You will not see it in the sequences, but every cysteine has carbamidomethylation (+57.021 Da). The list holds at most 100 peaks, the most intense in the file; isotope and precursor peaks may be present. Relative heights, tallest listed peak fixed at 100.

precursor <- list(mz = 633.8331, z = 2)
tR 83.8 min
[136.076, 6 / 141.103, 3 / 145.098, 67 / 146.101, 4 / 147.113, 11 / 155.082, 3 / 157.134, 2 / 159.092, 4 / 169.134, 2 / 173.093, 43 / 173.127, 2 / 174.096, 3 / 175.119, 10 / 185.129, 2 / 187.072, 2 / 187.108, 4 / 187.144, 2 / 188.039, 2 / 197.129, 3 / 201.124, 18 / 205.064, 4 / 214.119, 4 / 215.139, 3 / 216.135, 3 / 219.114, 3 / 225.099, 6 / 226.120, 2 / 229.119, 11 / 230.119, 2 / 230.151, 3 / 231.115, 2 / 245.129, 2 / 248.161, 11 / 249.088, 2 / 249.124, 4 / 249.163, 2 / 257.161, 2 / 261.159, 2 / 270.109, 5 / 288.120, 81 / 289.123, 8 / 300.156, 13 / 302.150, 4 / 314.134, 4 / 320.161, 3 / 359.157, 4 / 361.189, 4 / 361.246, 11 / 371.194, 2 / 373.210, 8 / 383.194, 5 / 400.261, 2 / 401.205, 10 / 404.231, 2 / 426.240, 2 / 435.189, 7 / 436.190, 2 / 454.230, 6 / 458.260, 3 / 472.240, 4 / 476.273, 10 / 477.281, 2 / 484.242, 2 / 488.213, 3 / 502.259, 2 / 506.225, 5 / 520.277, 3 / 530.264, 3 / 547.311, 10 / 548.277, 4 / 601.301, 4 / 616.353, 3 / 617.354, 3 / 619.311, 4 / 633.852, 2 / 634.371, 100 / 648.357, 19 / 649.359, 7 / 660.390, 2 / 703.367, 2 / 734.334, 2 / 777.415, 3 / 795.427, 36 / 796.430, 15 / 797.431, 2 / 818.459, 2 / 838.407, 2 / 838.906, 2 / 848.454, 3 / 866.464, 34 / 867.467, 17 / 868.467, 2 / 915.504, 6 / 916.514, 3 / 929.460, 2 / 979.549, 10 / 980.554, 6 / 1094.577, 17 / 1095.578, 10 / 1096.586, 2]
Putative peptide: TADLAFTADLTK (confident, 99%)
PTMs: none
Calculated mass: 1265.6503 Da
Bond coverage: 10 of 11
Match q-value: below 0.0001
Organism: Bombyx mori
Neutral mass: 1265.652 Da
Order not fixed by the main ion series: T1-A2
Assignments:
288.12  b3
145.10  a2
173.09  b2
795.43  y7
866.46  y8
648.36  y6
201.12  internal DL-28
867.47  y8 M+1
1094.58  y10
796.43  y7 M+1
300.16  internal ADL
147.11  y1
229.12  internal DL
361.25  y3
248.16  y2
476.27  y4
1095.58  y10 M+1
547.31  y5
401.21  b4
979.55  y9
289.12  b3 M+1
373.21  a4
435.19  internal FTAD
649.36  y6 M+1
454.23  b5-18
980.55  y9 M+1
383.19  b4-18
270.11  b3-18
619.31  b6
472.24  b5
302.15  internal AFT-18
249.12  internal FT
146.10  a2 M+1
601.30  b6-18
848.45  y8-18
777.42  y7-18
219.11  internal AF
320.16  internal AFT
458.26  y4-18
174.10  b2 M+1
230.15  y2-18
215.14  internal LT
155.08  b2-18
197.13  internal LT-18
185.13  internal LA
157.13  internal LA-28
187.07  internal AD
868.47  y8 M+2
797.43  y7 M+2
371.19  internal ADLA
187.14  internal LT-28
1096.59  y10 M+2
436.19  internal FTAD M+1
477.28  y4 M+1
249.16  y2 M+1
231.12  internal FT-18

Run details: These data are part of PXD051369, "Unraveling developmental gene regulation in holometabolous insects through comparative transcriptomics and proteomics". The sample is from Bombyx mori. The sample: material: whole animal; time: pupa, day 3 post-pupation; stage: pupa. Proteolytic enzyme: trypsin. Mass spectrometer Orbitrap Exploris 480, fragmentation HCD.